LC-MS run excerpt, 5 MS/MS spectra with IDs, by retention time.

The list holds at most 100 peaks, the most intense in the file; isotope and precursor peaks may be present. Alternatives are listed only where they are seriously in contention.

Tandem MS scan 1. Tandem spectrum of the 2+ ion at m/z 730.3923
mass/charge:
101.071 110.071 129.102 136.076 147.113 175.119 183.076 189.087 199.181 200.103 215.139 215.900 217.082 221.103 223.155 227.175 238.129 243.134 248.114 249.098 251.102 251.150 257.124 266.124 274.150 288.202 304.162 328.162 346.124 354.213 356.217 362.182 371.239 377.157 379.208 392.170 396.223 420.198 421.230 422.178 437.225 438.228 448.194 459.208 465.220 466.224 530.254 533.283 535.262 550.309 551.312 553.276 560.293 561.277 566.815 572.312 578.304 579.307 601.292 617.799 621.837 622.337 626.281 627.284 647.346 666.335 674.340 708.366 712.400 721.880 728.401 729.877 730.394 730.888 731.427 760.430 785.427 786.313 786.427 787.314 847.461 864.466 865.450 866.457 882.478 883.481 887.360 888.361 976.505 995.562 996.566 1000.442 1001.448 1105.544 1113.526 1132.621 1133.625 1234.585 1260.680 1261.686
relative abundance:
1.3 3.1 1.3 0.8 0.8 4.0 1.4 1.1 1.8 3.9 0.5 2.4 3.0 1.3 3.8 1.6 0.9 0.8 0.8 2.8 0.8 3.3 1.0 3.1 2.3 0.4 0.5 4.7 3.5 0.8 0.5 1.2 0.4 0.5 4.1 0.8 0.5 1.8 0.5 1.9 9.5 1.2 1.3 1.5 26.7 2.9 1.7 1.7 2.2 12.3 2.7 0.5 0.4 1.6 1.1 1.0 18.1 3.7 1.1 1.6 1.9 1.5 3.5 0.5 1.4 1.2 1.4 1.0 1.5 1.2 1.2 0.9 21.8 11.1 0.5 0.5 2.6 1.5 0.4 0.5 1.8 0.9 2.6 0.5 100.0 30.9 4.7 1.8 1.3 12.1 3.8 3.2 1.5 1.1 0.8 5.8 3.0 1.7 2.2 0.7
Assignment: AQQHIPGGVNSPVR
ID confidence: 99%
Also possible: nothing close
Intensity explained: 78%
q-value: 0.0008
Fragment ions: 101.071 [imm(Q)], 110.071 [imm(H)], 175.119 [y1], 183.076 [b2-NH3], 200.103 [b2], 223.155 [int(HI-CO)], 238.129 [int(QH-CO)], 251.150 [int(HI)], 257.124 [int(QQ)], 266.124 [int(QH)], 328.162 [b3], 354.213 [y3-NH3], 371.239 [y3], 379.208 [int(QHI)], 437.225 [a4], 438.228 [a4 isotope], 448.194 [b4-NH3], 465.220 [b4], 466.224 [b4 isotope], 550.309 [a5], 551.312 [a5 isotope], 560.293 [b5-H2O], 561.277 [b5-NH3], 566.815 [y11(2+)], 572.312 [y5], 578.304 [b5], 579.307 [b5 isotope], 621.837 [y12-H2O(2+)], 622.337 [y12-H2O(2+) isotope], 721.880 [parent-NH3(2+)], 728.401 [y7], 730.394 [parent(2+)], 785.427 [y8], 786.427 [y8 isotope], 864.466 [y9-H2O], 865.450 [y9-NH3], 866.457 [y9-NH3 isotope], 882.478 [y9], 883.481 [y9 isotope], 995.562 [y10], 996.566 [y10 isotope], 1132.621 [y11], 1133.625 [y11 isotope], 1260.680 [y12], 1261.686 [y12 isotope]
Likely co-fragmented peptide: SEELLTC[Carbamidomethyl]PHC[Carbamidomethyl]GR, charge 2, m/z 729.83; its peaks: 217.082 [b2], 346.124 [b3], 392.170 [y3], 459.208 [b4], 626.281 [y5], 786.313 [y6], 887.360 [y7], 1000.442 [y8], 1113.526 [y9]

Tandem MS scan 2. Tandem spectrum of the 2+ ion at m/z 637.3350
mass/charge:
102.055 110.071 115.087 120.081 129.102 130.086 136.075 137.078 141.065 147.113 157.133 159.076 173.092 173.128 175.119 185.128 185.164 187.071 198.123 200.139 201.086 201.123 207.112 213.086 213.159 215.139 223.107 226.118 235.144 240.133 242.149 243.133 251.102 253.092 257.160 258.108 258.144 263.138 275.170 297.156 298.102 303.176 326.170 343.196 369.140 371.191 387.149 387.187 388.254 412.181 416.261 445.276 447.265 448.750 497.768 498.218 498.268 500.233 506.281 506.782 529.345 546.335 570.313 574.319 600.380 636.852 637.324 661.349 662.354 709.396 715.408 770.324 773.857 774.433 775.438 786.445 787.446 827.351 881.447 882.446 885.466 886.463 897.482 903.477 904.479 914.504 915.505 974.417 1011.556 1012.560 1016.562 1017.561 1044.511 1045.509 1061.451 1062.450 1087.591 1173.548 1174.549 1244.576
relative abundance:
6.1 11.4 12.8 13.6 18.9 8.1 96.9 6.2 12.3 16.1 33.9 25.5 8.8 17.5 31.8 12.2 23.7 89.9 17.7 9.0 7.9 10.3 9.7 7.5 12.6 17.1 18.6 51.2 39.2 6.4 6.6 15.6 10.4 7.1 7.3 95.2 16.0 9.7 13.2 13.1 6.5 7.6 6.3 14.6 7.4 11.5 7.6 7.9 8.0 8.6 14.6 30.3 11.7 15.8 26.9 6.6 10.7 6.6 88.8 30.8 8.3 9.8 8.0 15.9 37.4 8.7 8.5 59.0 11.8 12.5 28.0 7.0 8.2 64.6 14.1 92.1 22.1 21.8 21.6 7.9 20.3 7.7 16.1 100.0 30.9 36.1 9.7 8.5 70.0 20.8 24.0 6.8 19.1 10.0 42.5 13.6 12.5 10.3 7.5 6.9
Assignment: GEAIELSEGLQK
ID confidence: 99%
Also possible: nothing close
Intensity explained: 35%
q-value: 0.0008
Fragment ions: 102.055 [imm(E)], 129.102 [y1-H2O], 130.086 [y1-NH3], 147.113 [y1], 159.076 [a2], 187.071 [b2], 257.160 [y2-H2O], 258.108 [b3], 258.144 [y2-NH3], 275.170 [y2], 343.196 [a4], 371.191 [b4], 387.187 [int(LSEG)], 388.254 [y3], 445.276 [y4], 500.233 [b5], 574.319 [y5], 661.349 [y6], 662.354 [y6 isotope], 774.433 [y7], 775.438 [y7 isotope], 885.466 [y8-H2O], 886.463 [y8-H2O isotope], 903.477 [y8], 904.479 [y8 isotope], 1016.562 [y9], 1017.561 [y9 isotope], 1087.591 [y10]
Likely co-fragmented peptide: YSISNTAEYGDYVSGKR, charge 3, m/z 637.30; its peaks: 175.119 [y1], 251.102 [b2], 447.265 [y4], 546.335 [y5], 709.396 [y6], 881.447 [y8], 1044.511 [y9], 1173.548 [y10]

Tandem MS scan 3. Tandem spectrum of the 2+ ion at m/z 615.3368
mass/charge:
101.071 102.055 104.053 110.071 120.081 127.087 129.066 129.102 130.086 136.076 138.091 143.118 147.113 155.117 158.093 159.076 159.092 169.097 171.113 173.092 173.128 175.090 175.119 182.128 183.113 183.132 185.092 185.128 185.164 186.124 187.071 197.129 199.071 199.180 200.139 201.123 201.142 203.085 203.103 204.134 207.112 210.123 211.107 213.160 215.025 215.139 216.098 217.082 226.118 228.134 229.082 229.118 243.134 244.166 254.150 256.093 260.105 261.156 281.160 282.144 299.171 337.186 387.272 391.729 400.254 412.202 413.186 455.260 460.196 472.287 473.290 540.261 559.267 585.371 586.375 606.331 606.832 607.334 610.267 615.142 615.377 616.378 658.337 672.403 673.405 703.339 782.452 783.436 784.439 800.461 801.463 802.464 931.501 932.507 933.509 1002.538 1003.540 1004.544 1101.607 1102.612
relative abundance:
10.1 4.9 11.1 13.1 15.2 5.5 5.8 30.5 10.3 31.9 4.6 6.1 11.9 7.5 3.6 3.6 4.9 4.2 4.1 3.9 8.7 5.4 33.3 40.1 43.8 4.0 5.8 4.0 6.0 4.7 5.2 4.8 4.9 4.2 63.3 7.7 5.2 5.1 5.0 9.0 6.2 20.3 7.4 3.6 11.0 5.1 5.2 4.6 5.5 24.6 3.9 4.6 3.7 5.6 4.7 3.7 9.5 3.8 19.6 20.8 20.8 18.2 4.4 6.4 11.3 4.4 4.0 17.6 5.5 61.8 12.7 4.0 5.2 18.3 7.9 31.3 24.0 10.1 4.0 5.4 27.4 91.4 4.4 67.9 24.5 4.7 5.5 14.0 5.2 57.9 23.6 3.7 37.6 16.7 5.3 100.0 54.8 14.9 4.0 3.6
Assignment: QVAMQSLPSIR
ID confidence: 99%
Also possible: nothing close
Intensity explained: 66%
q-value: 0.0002
Fragment ions: 101.071 [a1], 104.053 [imm(M)], 143.118 [int(VA-CO)], 158.093 [y1-NH3], 171.113 [int(VA)], 173.128 [int(SL-CO)], 175.090 [int(AM-CO)], 175.119 [y1], 183.113 [int(SL-H2O)], 185.092 [int(PS)], 200.139 [a2], 201.123 [int(SL)], 201.142 [a2 isotope], 203.085 [int(AM)], 210.123 [b2-H2O], 211.107 [b2-NH3], 216.098 [int(QS)], 228.134 [b2], 260.105 [int(MQ)], 281.160 [b3-H2O], 282.144 [b3-NH3], 299.171 [b3], 391.729 [y7-H2O(2+)], 412.202 [b4-H2O], 413.186 [b4-NH3], 455.260 [y4-NH3], 472.287 [y4], 473.290 [y4 isotope], 540.261 [b5-H2O], 585.371 [y5], 586.375 [y5 isotope], 606.331 [parent-H2O(2+)], 606.832 [parent-H2O(2+) isotope], 607.334 [parent-H2O(2+) 2nd isotope], 672.403 [y6], 673.405 [y6 isotope], 782.452 [y7-H2O], 783.436 [y7-NH3], 784.439 [y7-NH3 isotope], 800.461 [y7], 801.463 [y7 isotope], 802.464 [y7 2nd isotope], 931.501 [y8], 932.507 [y8 isotope], 933.509 [y8 2nd isotope], 1002.538 [y9], 1003.540 [y9 isotope], 1004.544 [y9 2nd isotope], 1101.607 [y10], 1102.612 [y10 isotope]

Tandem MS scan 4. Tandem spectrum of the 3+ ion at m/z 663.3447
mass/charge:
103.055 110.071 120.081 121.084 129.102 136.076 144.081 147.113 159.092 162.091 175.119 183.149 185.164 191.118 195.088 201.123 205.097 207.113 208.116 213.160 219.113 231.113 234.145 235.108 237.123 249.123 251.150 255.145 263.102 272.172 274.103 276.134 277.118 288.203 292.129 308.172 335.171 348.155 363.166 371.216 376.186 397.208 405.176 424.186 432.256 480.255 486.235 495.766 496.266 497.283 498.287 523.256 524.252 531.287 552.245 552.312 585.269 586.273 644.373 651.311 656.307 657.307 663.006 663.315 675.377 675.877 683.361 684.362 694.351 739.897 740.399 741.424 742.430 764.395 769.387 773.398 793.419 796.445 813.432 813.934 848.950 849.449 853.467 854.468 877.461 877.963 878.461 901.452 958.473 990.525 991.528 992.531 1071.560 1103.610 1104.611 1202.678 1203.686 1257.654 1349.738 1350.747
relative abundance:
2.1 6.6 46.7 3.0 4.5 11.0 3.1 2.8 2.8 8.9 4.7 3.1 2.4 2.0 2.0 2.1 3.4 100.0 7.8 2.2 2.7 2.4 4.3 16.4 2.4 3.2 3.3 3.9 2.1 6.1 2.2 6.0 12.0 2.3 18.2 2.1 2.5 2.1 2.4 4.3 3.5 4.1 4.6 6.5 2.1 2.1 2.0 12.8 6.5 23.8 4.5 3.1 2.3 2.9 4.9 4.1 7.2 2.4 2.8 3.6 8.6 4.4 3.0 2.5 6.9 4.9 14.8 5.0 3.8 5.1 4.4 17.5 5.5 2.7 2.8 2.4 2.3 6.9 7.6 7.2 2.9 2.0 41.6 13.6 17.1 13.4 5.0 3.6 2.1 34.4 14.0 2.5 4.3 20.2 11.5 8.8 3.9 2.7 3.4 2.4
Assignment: SFGAFEFVLHGLWPQPR
ID confidence: 99%
Also possible: nothing close
Intensity explained: 79%
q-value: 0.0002
Fragment ions: 110.071 [imm(H)], 120.081 [imm(F)], 121.084 [imm(F) isotope], 159.092 [imm(W)], 175.119 [y1], 185.164 [int(VL-CO)], 191.118 [int(AF-CO)], 195.088 [int(HG)], 205.097 [int(FG)], 207.113 [a2], 208.116 [a2 isotope], 213.160 [int(VL)], 219.113 [int(AF)], 235.108 [b2], 249.123 [int(FE-CO)], 251.150 [int(LH)], 255.145 [y2-NH3], 272.172 [y2], 276.134 [int(FGA)], 277.118 [int(FE)], 292.129 [b3], 308.172 [int(LHG)], 335.171 [a4], 348.155 [int(AFE)], 363.166 [b4], 376.186 [int(EFV)], 405.176 [int(GAFE)], 424.186 [int(FEF)], 480.255 [y4-NH3], 495.766 [y8(2+)], 496.266 [y8(2+) isotope], 497.283 [y4], 498.287 [y4 isotope], 523.256 [int(FEFV)], 552.312 [y9(2+)], 675.377 [y11(2+)], 675.877 [y11(2+) isotope], 683.361 [y5], 684.362 [y5 isotope], 739.897 [y12(2+)], 740.399 [y12(2+) isotope], 796.445 [y6], 813.432 [y13(2+)], 813.934 [y13(2+) isotope], 848.950 [y14(2+)], 849.449 [y14(2+) isotope], 853.467 [y7], 854.468 [y7 isotope], 877.461 [y15(2+)], 877.963 [y15(2+) isotope], 878.461 [y15(2+) 2nd isotope], 990.525 [y8], 991.528 [y8 isotope], 992.531 [y8 2nd isotope], 1103.610 [y9], 1104.611 [y9 isotope], 1202.678 [y10], 1203.686 [y10 isotope], 1349.738 [y11], 1350.747 [y11 isotope]

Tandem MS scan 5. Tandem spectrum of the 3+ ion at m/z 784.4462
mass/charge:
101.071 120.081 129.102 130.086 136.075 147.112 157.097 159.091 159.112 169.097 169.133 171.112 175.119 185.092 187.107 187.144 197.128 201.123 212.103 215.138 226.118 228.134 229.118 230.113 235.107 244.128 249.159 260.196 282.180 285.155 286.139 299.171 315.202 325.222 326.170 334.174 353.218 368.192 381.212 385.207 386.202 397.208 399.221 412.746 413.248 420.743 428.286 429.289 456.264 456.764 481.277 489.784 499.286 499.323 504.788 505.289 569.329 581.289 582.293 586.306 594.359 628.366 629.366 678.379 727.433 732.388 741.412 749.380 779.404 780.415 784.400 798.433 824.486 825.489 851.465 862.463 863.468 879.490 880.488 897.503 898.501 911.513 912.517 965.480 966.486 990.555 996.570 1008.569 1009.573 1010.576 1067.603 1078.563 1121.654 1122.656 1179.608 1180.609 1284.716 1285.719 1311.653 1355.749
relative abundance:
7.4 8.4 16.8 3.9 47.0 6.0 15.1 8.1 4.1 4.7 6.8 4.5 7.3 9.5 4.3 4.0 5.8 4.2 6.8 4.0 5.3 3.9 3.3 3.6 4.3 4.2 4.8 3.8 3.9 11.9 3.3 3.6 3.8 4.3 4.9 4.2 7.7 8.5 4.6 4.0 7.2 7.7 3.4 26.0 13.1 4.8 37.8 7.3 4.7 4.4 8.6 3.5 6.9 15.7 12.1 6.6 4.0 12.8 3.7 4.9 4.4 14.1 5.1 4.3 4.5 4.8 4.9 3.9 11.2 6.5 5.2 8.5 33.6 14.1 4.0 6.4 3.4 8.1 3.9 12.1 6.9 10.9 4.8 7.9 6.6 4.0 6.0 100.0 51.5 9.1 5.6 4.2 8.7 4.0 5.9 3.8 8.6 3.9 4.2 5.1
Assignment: GVQTLLDAVVAYLPSPVEAPAIK
ID confidence: 99%
Also possible: nothing close
Intensity explained: 82%
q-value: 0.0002
Fragment ions: 101.071 [imm(Q)], 129.102 [a2], 130.086 [y1-NH3], 136.075 [imm(Y)], 147.112 [y1], 157.097 [b2], 169.097 [int(AP)], 169.133 [int(PV-CO)], 171.112 [int(AV)], 185.092 [int(PS)], 187.144 [int(TL-CO)], 197.128 [int(PV)], 201.123 [int(LD-CO)], 212.103 [int(QT-H2O)], 215.138 [int(TL)], 228.134 [int(VQ)], 229.118 [int(LD)], 230.113 [int(QT)], 235.107 [int(AY)], 260.196 [y2], 282.180 [int(PAI)], 285.155 [b3], 286.139 [int(DAV)], 326.170 [int(PVE)], 334.174 [int(VAY)], 353.218 [int(APAI)], 368.192 [b4-H2O], 381.212 [int(PSPV)], 385.207 [int(DAVV)], 386.202 [b4], 397.208 [int(PVEA)], 399.221 [int(LDAV)], 412.746 [y8(2+)], 413.248 [y8(2+) isotope], 428.286 [y4], 429.289 [y4 isotope], 456.264 [y9(2+)], 456.764 [y9(2+) isotope], 481.277 [b5-H2O], 499.286 [b5], 499.323 [y5], 504.788 [y10(2+)], 505.289 [y10(2+) isotope], 581.289 [int(PSPVEA)], 582.293 [int(PSPVEA) isotope], 594.359 [b6-H2O], 628.366 [y6], 629.366 [y6 isotope], 678.379 [y13(2+)], 727.433 [y7], 798.433 [b8], 824.486 [y8], 825.489 [y8 isotope], 879.490 [b9-H2O], 880.488 [b9-H2O isotope], 897.503 [b9], 898.501 [b9 isotope], 911.513 [y9], 912.517 [y9 isotope], 990.555 [y10-H2O], 996.570 [b10], 1008.569 [y10], 1009.573 [y10 isotope], 1010.576 [y10 2nd isotope], 1067.603 [b11], 1121.654 [y11], 1122.656 [y11 isotope], 1284.716 [y12], 1285.719 [y12 isotope], 1355.749 [y13]

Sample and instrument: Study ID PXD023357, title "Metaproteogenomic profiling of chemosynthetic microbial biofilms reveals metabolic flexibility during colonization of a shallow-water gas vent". Conditions of this sample: organism: microbial mat metagenome (Epsilon- and Gammaproteobacteria); material: filamentous microbial biofilm; setting: shallow-water marine gas vent, about 3 m depth; extract: total protein, Laemmli buffer and urea, in-gel trypsin digest; method: label-free nanoLC-MS/MS, C18, Q Exactive HF, data-dependent acquisition. Cleavage enzyme: trypsin.